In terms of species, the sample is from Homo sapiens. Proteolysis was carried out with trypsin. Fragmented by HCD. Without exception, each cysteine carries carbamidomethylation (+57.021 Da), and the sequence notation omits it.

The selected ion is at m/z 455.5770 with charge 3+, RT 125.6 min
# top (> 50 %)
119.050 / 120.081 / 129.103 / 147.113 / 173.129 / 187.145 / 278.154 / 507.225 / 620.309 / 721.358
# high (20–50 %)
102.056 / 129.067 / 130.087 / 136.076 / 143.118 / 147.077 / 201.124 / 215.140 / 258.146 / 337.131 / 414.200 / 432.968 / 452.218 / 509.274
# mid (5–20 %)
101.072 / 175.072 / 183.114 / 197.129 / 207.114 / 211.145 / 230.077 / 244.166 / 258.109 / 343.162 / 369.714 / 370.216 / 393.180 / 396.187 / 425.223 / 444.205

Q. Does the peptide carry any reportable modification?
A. No, there is none to report.

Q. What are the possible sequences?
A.
- SSTVGLVTLNDMK (prob. 99%)

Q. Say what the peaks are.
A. 129.103 = y1-H2O | 130.087 = y1-NH3 | 147.077 = a2 | 147.113 = y1 | 175.072 = b2 | 258.109 = b3-H2O | 258.146 = int TVG | 278.154 = y2 | 343.162 = int LND | 393.180 = y3 | 414.200 = b5-H2O | 507.225 = y4 | 620.309 = y5 | 721.358 = y6

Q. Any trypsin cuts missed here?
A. Missed sites: 0.

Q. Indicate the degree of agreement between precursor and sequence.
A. The deviation from the calculated m/z of 455.5745 is +5.5 ppm.

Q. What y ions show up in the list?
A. y1, y2, y3, y4, y5 and y6.

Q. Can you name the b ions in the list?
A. b2.